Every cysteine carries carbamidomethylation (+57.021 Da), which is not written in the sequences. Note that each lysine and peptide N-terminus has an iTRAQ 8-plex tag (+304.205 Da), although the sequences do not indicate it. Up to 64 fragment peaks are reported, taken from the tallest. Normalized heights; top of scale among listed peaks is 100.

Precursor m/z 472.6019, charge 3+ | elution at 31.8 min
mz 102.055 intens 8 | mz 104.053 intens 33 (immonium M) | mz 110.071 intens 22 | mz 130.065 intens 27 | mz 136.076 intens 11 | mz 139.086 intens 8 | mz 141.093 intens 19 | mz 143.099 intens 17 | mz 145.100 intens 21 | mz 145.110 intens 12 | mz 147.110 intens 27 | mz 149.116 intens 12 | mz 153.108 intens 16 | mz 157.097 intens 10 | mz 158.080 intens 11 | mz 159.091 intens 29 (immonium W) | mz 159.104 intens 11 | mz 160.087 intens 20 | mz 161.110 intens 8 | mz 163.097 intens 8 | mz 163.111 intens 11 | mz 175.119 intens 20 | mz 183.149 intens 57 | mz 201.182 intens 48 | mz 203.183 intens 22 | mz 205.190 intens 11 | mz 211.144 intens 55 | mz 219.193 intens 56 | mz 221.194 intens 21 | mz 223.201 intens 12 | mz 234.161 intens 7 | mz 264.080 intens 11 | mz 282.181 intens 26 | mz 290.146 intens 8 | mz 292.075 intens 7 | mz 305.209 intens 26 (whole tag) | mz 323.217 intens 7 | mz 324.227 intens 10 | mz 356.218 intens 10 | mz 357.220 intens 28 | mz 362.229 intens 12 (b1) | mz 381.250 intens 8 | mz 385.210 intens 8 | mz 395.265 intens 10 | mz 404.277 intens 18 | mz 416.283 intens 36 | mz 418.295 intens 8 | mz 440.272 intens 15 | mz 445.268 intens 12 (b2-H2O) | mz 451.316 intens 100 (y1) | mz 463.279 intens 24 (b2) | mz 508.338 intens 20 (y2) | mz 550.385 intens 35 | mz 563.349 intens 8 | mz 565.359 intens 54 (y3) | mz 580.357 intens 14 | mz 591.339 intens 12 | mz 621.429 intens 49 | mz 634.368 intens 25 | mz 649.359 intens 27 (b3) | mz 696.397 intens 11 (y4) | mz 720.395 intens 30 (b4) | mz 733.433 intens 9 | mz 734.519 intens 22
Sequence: GTWAMGGK
Posterior probability: 99%
Mods: only the fixed ones | Calculated mass: 1414.7852 Da | Bonds covered: 7 of 7 | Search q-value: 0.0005 | Taxon: Penaeus vannamei | Residues the ladder does not order: none

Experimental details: Organism of origin: Penaeus vannamei. Recorded for this sample: material: hepatopancreas; treatment: white spot syndrome virus infection; time: 12 h post infection. Protein cleavage by trypsin. The data come from Q Exactive HF.